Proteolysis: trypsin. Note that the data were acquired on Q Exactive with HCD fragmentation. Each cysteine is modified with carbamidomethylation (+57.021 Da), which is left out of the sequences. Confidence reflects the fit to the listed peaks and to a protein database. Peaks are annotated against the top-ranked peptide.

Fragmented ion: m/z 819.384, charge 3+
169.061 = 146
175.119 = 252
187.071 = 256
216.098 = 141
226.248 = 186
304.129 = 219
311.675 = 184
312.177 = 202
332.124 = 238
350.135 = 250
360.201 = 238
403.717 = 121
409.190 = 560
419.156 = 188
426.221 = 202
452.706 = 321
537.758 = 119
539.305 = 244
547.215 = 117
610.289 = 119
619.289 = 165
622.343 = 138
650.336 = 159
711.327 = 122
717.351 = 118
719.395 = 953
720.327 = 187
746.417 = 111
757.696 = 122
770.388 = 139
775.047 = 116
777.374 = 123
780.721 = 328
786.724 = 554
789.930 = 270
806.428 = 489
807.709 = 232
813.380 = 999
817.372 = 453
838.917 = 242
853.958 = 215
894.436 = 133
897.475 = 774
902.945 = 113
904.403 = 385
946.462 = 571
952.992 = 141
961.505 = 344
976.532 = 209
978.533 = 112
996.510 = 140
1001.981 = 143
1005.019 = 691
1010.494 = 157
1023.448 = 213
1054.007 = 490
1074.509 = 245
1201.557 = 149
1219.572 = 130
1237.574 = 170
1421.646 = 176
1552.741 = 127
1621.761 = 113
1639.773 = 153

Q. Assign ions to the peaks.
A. 169.061 is b2-H2O | 175.119 is y1 | 187.071 is b2 | 216.098 is internal SQ | 311.675 is y5-H3PO4^2+ | 312.177 is y2 | 332.124 is b3-H2O | 350.135 is b3 | 360.201 is y6-H3PO4^2+ | 403.717 is y7-H3PO4^2+ | 409.190 is y6^2+ | 419.156 is b4-H2O | 426.221 is y3 | 452.706 is y7^2+ | 537.758 is y9^2+ | 539.305 is y4 | 547.215 is b5-H2O | 610.289 is b11^2+ | 619.289 is y10^2+ | 622.343 is y5-H3PO4 | 711.327 is b13-H2O^2+ | 717.351 is y12^2+ | 719.395 is y6-H3PO4 | 746.417 is y13-H3PO4^2+ | 786.724 is parent-H3PO4^3+ | 789.930 is y14-H3PO4^2+ | 806.428 is y7-H3PO4 | 813.380 is parent-H2O^3+ | 817.372 is y6 | 838.917 is y14^2+ | 853.958 is y15-H3PO4^2+ | 894.436 is y15-NH3^2+ | 897.475 is y16-H3PO4^2+ | 902.945 is y15^2+ | 904.403 is y7 | 946.462 is y16^2+ | 961.505 is y17-H3PO4^2+ | 976.532 is y9-H3PO4 | 1001.981 is y17-NH3^2+ | 1005.019 is y18-H3PO4^2+ | 1010.494 is y17^2+ | 1023.448 is b9 | 1054.007 is y18^2+ | 1074.509 is y9 | 1201.557 is b11-H2O | 1219.572 is b11 | 1237.574 is y10 | 1421.646 is b13-H2O | 1552.741 is b14 | 1621.761 is b15-H2O | 1639.773 is b15

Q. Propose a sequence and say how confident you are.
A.
* EGYSQSQSRPVYGLSPT(ph)LNHR (0.99)

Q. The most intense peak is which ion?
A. That peak, m/z 813.380, is parent-H2O^3+: the whole peptide after loss of water.